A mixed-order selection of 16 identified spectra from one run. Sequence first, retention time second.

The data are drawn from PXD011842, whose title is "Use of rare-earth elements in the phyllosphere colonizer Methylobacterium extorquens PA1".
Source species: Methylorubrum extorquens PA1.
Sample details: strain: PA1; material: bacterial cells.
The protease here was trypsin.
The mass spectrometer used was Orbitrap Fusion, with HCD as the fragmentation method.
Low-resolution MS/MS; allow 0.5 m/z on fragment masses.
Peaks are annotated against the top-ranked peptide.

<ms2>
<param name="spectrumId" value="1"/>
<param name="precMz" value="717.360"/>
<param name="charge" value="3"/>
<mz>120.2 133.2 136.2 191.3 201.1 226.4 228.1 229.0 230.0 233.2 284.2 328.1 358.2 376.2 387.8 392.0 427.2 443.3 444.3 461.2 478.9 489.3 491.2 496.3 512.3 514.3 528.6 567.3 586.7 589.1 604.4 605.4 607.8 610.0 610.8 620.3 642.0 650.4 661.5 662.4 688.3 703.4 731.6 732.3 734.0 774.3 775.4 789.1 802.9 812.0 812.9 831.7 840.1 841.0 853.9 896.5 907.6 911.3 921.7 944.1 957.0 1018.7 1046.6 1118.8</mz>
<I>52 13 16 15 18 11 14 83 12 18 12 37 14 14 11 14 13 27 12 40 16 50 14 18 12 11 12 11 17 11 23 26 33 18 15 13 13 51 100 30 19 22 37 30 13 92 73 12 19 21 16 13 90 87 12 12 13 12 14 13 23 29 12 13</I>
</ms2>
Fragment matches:
- y3 +NSR, 376.2
- y4 +L, 489.3
- y5 +D, 604.4
- y6 +G, 661.5
- y7 +I, 774.3
- y7(2+), 387.8
- b2 +VE, 229.0
- b3 +V, 328.1
- b4 +V, 427.2
- b5 +S, 514.3
- b10(2+), 567.3
- b16(2+), 831.7
- y3-H2O, 358.2
- b5-H2O, 496.3
- a2, 201.1
- imm. Y, 136.2
- y6 isotope, 662.4
Best candidate: VEVVSPEEYTGSVIGDLNSR
How sure: 99%
Other possibilities: none close
RT: 79.1 min

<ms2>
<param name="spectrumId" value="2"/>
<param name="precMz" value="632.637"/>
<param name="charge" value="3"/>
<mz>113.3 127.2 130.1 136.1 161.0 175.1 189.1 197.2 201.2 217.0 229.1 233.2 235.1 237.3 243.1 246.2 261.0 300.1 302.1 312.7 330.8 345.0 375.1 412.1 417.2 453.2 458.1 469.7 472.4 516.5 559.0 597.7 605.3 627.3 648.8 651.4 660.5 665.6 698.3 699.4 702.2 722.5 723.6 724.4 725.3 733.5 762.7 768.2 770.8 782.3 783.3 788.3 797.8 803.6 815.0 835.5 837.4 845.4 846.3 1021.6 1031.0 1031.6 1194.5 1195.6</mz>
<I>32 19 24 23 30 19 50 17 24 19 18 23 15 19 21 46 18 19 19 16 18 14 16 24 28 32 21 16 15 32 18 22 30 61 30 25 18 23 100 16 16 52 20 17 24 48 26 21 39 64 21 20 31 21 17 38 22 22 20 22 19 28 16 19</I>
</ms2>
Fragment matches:
- y1 +R, 175.1
- y2 +A, 246.2
- y5 +HED, 627.3
- y6 +A, 698.3
- y9 +SFV, 1031.6
- y9(2+), 516.5
- y10 +Y, 1194.5
- y10(2+), 597.7
- y13(2+) +AVT, 733.5
- y14(2+) +E, 797.8
- b2 +GM, 189.1
- b3 +L, 302.1
- a2, 161.0
- imm. Y, 136.1
- y6 isotope, 699.4
Best candidate: GMLEAVTYSFVAHEDAR
How sure: 99%
Other possibilities: none close
RT: 75.7 min

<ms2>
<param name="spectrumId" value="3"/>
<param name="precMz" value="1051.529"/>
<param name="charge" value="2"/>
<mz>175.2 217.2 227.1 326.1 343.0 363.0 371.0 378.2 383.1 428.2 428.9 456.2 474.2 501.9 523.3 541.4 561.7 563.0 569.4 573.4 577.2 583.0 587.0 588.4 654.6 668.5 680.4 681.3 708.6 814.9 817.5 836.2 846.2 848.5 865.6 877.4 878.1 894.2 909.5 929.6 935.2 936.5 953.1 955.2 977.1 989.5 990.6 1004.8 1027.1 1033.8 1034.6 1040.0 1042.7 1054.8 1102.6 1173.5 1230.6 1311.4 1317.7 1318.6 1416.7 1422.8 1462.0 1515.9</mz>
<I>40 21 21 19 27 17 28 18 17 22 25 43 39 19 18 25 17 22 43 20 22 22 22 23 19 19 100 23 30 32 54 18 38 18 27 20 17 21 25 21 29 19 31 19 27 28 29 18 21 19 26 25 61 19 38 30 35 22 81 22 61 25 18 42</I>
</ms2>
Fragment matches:
- y1 +R, 175.2
- y6, 680.4
- y7 +H, 817.5
- y9 +GD, 989.5
- y10 +L, 1102.6
- y11 +A, 1173.5
- y12 +G, 1230.6
- y13 +S, 1317.7
- y14 +V, 1416.7
- y15 +V, 1515.9
- y16(2+) +I, 814.9
- y17(2+) +T, 865.6
- y18(2+) +G, 894.2
- b5, 474.2
- b10, 929.6
- b15, 1422.8
- b5-H2O, 456.2
- b6-H2O, 569.4
- b7-H2O, 668.5
- a2, 217.2
- p-H2O(2+), 1042.7
- y6 isotope, 681.3
- y13 isotope, 1318.6
Best candidate: MIAGTIVVSGALGDHPGYGMR
How sure: 99%
Other possibilities: none close
RT: 66.4 min

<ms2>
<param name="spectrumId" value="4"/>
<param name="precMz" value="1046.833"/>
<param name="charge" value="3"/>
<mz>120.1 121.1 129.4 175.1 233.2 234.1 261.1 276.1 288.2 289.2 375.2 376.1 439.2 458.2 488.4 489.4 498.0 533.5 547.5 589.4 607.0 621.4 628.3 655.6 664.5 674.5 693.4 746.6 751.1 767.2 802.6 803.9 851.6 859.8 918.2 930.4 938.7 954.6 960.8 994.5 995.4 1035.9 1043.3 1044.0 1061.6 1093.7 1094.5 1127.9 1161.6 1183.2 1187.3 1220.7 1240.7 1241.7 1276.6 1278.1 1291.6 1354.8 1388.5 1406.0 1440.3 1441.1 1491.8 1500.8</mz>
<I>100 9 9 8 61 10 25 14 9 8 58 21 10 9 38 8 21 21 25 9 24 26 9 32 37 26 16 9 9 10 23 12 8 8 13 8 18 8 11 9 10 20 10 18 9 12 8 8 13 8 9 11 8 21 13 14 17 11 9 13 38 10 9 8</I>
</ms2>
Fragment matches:
- y1 +R, 175.1
- y2 +L, 288.2
- y3 +S, 375.2
- y4 +L, 488.4
- y5 +W, 674.5
- y6 +Q, 802.6
- y9 +DDE, 1161.6
- y10 +D, 1276.6
- y17(2+), 1035.9
- y21(3+), 851.6
- b2 +FL, 261.1
- b8, 954.6
- b13, 1500.8
- b13(2+), 751.1
- a2, 233.2
- imm. F, 120.1
- y3 isotope, 376.1
- y4 isotope, 489.4
Best candidate: FLPDLDRPNEGVFSFQDDDEQWLSLR
How sure: 98%
Other possibilities: none close
RT: 100.4 min

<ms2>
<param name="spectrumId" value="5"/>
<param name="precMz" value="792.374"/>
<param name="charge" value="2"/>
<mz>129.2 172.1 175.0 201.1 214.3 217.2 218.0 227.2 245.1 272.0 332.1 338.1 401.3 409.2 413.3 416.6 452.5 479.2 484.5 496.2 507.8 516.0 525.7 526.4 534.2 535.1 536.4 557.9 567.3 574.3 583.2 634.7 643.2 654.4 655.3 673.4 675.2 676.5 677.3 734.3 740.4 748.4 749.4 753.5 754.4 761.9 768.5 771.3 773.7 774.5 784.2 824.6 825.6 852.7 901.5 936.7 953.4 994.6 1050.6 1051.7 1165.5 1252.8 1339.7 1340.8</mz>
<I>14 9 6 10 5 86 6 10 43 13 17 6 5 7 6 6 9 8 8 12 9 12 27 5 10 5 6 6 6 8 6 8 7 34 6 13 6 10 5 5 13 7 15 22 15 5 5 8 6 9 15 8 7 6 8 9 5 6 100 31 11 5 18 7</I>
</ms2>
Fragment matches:
- y1 +R, 175.0
- y2 +Y, 338.1
- y3 +A, 409.2
- y4 +S, 496.2
- y5 +A, 567.3
- y6 +S, 654.4
- y7 +V, 753.5
- y8 +A, 824.6
- y9 +E, 953.4
- y10 +P, 1050.6
- y10(2+), 525.7
- y11 +D, 1165.5
- y13 +SS, 1339.7
- b2 +MI, 245.1
- b3 +S, 332.1
- b5 +SD, 534.2
- y4-NH3, 479.2
- y11-H2O(2+), 574.3
- b2-H2O, 227.2
- b4-H2O, 401.3
- a2, 217.2
- y6 isotope, 655.3
- y10 isotope, 1051.7
- y13 isotope, 1340.8
Best candidate: MISSDPEAVSASAYR
How sure: 99%
Other possibilities: none close
RT: 46.1 min

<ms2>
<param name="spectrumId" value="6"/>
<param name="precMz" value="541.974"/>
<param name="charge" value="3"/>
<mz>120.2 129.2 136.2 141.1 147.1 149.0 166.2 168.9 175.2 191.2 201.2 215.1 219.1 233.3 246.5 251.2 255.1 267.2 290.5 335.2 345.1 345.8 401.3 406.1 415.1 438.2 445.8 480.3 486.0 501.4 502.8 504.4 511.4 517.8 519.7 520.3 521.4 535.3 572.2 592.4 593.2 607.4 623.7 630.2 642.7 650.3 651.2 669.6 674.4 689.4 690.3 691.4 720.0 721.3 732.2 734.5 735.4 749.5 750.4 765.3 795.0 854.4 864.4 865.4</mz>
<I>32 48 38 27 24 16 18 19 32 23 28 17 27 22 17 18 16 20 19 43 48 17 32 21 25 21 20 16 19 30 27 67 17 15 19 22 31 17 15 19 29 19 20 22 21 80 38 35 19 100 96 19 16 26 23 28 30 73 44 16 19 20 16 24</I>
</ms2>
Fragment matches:
- y1 +K, 147.1
- y3 +VV, 345.1
- y14(3+), 504.4
- b2 +IH, 251.2
- b10(2+), 519.7
- y1-H2O, 129.2
- b4(2+) or b2-H2O, 233.3
Best candidate: IHVDVDASSINKVVK
How sure: 90%
Other possibilities: none close
RT: 45.6 min

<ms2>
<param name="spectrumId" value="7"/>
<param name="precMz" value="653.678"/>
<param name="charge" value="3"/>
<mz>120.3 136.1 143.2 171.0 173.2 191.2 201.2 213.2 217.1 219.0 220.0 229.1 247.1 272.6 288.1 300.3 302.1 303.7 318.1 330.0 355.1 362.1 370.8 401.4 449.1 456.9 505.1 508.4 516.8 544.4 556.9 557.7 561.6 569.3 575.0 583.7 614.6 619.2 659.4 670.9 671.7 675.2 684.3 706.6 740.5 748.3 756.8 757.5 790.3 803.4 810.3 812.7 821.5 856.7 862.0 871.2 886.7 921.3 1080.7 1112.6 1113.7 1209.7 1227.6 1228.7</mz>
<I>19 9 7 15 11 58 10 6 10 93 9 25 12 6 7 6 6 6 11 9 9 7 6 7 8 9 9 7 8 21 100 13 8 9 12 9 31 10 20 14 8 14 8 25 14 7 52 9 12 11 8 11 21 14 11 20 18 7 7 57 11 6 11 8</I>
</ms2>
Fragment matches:
- y5, 544.4
- y5(2+), 272.6
- y6 +D, 659.4
- y9(2+) +ENL, 508.4
- y10 +P, 1112.6
- y10(2+), 556.9
- y11 +D, 1227.6
- y11(2+), 614.6
- y12(2+) +L, 670.9
- y13(2+) +A, 706.6
- y14(2+) +T, 756.8
- y14(3+), 505.1
- y15(2+) +E, 821.5
- y16(2+) +V, 871.2
- b2 +AF, 219.0
- b3 +V, 318.1
- y11-H2O, 1209.7
- y16-H2O(2+), 862.0
- b3-H2O, 300.3
- a2, 191.2
- y10 isotope, 1113.7
- y11 isotope, 1228.7
Best candidate: AFVETALDPENLDAAVKR
How sure: 99%
Other possibilities: none close
RT: 67.4 min

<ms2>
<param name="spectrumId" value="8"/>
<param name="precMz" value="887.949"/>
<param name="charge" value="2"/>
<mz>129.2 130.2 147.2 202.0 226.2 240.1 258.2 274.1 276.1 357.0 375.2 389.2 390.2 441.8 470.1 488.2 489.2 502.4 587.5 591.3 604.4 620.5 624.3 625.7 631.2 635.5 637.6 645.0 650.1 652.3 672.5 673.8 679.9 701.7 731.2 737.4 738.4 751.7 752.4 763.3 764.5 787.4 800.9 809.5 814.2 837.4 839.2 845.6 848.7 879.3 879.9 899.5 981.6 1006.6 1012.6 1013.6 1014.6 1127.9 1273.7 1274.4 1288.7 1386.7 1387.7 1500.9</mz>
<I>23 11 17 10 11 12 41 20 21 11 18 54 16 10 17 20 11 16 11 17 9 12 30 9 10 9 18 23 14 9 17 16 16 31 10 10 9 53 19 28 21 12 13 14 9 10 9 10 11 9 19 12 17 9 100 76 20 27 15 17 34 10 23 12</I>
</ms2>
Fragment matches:
- y1 +K, 147.2
- y2 +E, 276.1
- y3 +L, 389.2
- y4 +I, 502.4
- y6 +AV, 672.5
- y7 +D, 787.4
- y9 +PK, 1012.6
- y10 +D, 1127.9
- y13(2+) +TLC[Carbamidomethyl], 751.7
- y15(2+) +GD, 837.4
- b3 +TGD, 274.1
- b4 +T, 375.2
- b5 +L, 488.2
- b7 +C[Carbamidomethyl]D, 763.3
- b12, 1273.7
- b13 +I, 1386.7
- y1-H2O, 129.2
- y2-H2O, 258.2
- b4-H2O, 357.0
- b5-H2O, 470.1
- p-H2O(2+), 879.3
- y3 isotope, 390.2
- y9 isotope, 1013.6
Best candidate: TGDTLC[Carbamidomethyl]DPKDAVILEK
How sure: 99%
Other possibilities: none close
RT: 49.5 min

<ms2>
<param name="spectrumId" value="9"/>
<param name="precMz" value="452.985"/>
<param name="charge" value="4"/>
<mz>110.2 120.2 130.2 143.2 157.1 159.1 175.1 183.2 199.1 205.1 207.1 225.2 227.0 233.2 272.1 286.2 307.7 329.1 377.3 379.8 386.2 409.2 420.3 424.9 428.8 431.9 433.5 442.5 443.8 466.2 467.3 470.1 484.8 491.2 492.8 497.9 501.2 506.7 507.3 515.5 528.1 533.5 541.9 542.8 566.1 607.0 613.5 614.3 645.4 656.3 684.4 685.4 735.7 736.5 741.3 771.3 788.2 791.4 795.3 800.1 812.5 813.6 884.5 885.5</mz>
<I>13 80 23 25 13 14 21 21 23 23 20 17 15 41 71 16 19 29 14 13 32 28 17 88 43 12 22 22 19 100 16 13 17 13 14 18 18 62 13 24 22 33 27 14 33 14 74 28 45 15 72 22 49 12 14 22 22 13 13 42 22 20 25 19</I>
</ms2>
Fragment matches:
- y1 +R, 175.1
- y2 +P, 272.1
- y3 +H, 409.2
- y3(2+), 205.1
- y4 +G, 466.2
- y5 +F, 613.5
- y6 +A, 684.4
- y7 +Q, 812.5
- y9(2+) +SL, 506.7
- y12(2+) +DRW, 735.7
- y13(2+) +E, 800.1
- y14(3+) +P, 566.1
- b7, 884.5
- a2, 183.2
- imm. H, 110.2
- imm. F, 120.2
- imm. W, 159.1
- y4 isotope, 467.3
- y5 isotope, 614.3
- y6 isotope, 685.4
Best candidate: IPEDRWSLQAFGHPR
How sure: 99%
Other possibilities: none close
RT: 50.9 min

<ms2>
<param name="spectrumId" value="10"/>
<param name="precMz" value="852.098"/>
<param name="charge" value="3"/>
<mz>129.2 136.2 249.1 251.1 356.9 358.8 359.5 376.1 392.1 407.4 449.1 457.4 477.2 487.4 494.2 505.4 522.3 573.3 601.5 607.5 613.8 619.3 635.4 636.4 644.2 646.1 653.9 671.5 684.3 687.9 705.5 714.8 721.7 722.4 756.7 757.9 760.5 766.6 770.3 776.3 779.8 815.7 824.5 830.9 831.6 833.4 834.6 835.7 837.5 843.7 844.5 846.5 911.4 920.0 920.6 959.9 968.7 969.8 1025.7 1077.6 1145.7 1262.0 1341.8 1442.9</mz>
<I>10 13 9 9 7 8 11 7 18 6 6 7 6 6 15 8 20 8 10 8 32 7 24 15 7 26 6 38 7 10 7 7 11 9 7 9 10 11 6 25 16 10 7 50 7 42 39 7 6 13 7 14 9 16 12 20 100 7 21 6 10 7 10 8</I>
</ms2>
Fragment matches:
- y3 +AIR, 359.5
- y5 +IE, 601.5
- y10, 1145.7
- y10(2+), 573.3
- y12 +PV, 1341.8
- y12(2+), 671.5
- y13 +T, 1442.9
- y17(2+), 920.0
- y17(3+), 613.8
- y18(2+) +P, 968.7
- y21(3+) +YIN, 776.3
- b3 +IDY, 392.1
- b4 +I, 505.4
- b5 +N, 619.3
- b6(2+) +P, 358.8
- b11(2+), 607.5
- b13(2+) +PV, 705.5
- y18-H2O(2+), 959.9
- b9 or y19(2+), 1025.7
- p-H2O(3+), 846.5
- imm. Y, 136.2
Best candidate: IDYINPHATSTPVGDDKEIEAIR
How sure: 99%
Other possibilities: none close
RT: 54.1 min

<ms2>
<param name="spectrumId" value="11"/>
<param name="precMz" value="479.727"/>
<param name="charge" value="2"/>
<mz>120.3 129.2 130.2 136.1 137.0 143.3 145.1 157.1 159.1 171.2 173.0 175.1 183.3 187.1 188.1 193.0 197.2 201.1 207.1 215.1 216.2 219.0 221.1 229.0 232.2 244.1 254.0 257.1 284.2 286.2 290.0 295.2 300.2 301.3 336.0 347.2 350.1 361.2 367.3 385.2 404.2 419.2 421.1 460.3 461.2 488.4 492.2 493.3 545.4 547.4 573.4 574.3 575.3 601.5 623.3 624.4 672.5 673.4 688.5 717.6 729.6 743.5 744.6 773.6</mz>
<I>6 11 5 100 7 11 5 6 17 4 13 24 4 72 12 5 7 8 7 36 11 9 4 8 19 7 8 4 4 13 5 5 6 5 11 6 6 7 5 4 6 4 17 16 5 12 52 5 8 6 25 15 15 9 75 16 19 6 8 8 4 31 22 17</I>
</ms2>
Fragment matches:
- y1 +R, 175.1
- y3 +FV, 421.1
- y4 +A, 492.2
- y5 +M, 623.3
- b2 +DG, 173.0
- b3 +Y, 336.0
- y1-H2O, 157.1
- y2-NH3, 257.1
- y3-NH3, 404.2
- a2, 145.1
- imm. Y, 136.1
- y4 isotope, 493.3
- y5 isotope, 624.4
Best candidate: DGYMAFVR
How sure: 98%
Other possibilities: none close
RT: 59.0 min

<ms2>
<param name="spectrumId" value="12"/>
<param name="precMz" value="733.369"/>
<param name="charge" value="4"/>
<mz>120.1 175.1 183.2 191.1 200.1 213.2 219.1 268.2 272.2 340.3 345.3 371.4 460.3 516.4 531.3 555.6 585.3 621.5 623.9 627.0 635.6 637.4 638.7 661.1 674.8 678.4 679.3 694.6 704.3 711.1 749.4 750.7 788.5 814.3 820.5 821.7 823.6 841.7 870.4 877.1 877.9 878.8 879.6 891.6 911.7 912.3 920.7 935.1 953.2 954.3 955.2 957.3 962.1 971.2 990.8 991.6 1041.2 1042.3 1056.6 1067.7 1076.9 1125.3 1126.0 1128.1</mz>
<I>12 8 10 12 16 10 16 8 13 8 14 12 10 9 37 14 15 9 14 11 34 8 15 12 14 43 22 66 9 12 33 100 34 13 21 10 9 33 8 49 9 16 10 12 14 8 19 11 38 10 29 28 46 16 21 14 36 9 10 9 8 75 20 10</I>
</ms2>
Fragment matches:
- y1 +R, 175.1
- y3 +VA, 345.3
- y4 +D, 460.3
- y5 +A, 531.3
- y6 +F, 678.4
- y7 +A, 749.4
- y8 +A, 820.5
- y9 +A, 891.6
- b15(2+), 841.7
- b16(2+) +A, 877.1
- b17(2+) +S, 920.7
- b18(2+) +T, 971.2
- b17-H2O(2+), 911.7
- b18-H2O(2+), 962.1
- imm. F, 120.1
- y6 isotope, 679.3
Best candidate: MIVTQITHHDLDGYGASTVAAAFADVAR
How sure: 99%
Other possibilities: none close
RT: 81.9 min

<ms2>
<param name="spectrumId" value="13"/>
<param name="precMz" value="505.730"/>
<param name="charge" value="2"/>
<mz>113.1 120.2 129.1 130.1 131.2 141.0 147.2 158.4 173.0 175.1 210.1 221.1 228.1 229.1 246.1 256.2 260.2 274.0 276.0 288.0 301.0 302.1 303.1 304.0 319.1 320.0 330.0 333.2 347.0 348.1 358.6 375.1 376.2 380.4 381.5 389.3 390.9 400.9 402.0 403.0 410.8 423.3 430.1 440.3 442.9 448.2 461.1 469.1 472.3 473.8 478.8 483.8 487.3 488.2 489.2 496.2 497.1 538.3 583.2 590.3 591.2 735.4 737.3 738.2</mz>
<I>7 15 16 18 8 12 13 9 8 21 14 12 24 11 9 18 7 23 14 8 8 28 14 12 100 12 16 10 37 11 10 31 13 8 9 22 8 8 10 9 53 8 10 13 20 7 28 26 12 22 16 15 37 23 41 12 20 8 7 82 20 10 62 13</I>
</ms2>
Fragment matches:
- y1 +R, 175.1
- y3 +AE, 375.1
- y4 +N, 489.2
- y5 +T, 590.3
- y6 +F, 737.3
- y8(2+) +GT, 448.2
- b2 +DG, 173.0
- b3 +T, 274.0
- y7-H2O(2+), 410.8
- a3, 246.1
- imm. F, 120.2
- y5 isotope, 591.2
- y6 isotope, 738.2
Best candidate: DGTFTNAER
How sure: 99%
Other possibilities: none close
RT: 20.9 min

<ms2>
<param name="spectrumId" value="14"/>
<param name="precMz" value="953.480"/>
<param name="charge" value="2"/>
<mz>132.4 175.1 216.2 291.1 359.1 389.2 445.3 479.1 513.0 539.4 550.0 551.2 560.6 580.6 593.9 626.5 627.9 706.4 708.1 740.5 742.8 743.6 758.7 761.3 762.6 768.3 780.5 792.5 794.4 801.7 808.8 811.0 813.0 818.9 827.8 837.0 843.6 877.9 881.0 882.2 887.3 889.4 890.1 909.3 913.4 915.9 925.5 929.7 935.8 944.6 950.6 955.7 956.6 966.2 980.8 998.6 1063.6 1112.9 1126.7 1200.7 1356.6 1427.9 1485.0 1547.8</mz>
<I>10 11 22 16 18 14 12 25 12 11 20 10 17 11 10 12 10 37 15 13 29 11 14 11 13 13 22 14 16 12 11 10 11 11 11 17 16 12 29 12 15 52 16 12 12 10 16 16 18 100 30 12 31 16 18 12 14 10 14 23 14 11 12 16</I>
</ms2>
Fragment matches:
- y3 +GSK, 291.1
- y5 +GM, 479.1
- y6 +A, 550.0
- y8 +TE, 780.5
- y10 +GL, 950.6
- y11 +L, 1063.6
- y12 +H, 1200.7
- y15 +YAI, 1547.8
- b3 +RSD, 359.1
- b6 +YAI, 706.4
- b7 +H, 843.6
- b8 +L, 956.6
- b10 +GL, 1126.7
- b12 +TE, 1356.6
- b13 +A, 1427.9
- a2 or y2-H2O, 216.2
- p-H2O(2+), 944.6
Best candidate: RSDYAIHLGLTEAGMGSK
How sure: 99%
Other possibilities: none close
RT: 49.8 min

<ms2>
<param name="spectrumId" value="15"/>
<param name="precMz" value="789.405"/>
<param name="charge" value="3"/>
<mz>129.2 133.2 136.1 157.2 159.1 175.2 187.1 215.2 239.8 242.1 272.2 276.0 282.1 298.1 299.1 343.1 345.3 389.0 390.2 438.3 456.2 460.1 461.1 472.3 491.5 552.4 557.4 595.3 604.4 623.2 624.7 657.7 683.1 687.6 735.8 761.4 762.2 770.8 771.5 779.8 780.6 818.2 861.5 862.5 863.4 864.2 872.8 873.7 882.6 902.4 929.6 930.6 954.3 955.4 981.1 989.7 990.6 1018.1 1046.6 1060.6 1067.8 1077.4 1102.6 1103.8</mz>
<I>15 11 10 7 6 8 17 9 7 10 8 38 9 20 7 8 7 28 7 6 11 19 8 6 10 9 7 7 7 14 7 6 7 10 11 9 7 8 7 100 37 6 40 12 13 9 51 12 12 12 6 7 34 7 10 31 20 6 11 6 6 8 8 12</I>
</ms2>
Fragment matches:
- y1 +R, 175.2
- y7, 861.5
- y9 +IK, 1102.6
- y12(2+) +GTI, 687.6
- y14(2+) +PS, 779.8
- y15(2+) +W, 872.8
- y16(2+) +Y, 954.3
- b2 +DC[Carbamidomethyl], 276.0
- b3 +L, 389.0
- b4 +A, 460.1
- b5 +Y, 623.2
- y1-H2O, 157.2
- y4-NH3, 456.2
- y17(2+) or y8, 989.7
- imm. Y, 136.1
- imm. W, 159.1
- b3 isotope, 390.2
- b4 isotope, 461.1
- y7 isotope, 862.5
Best candidate: DC[Carbamidomethyl]LAYWPSGTIIKPQYAVQR
How sure: 99%
Other possibilities: none close
RT: 75.3 min

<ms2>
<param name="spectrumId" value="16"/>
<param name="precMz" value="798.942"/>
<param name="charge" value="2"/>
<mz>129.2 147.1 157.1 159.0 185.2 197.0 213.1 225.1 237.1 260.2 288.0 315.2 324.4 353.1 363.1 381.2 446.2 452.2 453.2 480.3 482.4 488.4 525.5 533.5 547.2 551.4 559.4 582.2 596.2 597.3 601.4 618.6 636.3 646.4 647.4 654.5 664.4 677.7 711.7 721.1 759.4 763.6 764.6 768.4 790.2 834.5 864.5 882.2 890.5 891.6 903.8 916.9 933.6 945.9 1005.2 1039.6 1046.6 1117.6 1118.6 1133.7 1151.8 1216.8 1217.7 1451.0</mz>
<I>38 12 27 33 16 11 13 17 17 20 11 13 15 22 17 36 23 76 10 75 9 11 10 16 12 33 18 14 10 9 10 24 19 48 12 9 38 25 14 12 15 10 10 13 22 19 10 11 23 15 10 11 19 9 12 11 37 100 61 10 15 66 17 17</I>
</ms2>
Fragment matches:
- y1 +K, 147.1
- y2 +L, 260.2
- y3 +W, 446.2
- y4 +T, 547.2
- y7 +TDA, 834.5
- y8 +V, 933.6
- y9 +L, 1046.6
- y10 +A, 1117.6
- y10(2+), 559.4
- y11 +V, 1216.8
- y12(2+) +H, 677.7
- y13(2+) +S, 721.1
- b2 +GV, 157.1
- b4 +SH, 381.2
- b5 +V, 480.3
- b6 +A, 551.4
- b7 +L, 664.4
- b8 +V, 763.6
- b9 +T, 864.5
- b12 +DAT, 1151.8
- b14 +WL, 1451.0
- y5-NH3, 601.4
- b7-H2O, 646.4
- b12-H2O, 1133.7
- a2, 129.2
- a4, 353.1
- a5, 452.2
- p-H2O(2+), 790.2
- imm. W, 159.0
- b7-H2O isotope, 647.4
- y10 isotope, 1118.6
- y11 isotope, 1217.7
Best candidate: GVSHVALVTDATWLK
How sure: 99%
Other possibilities: none close
RT: 60.8 min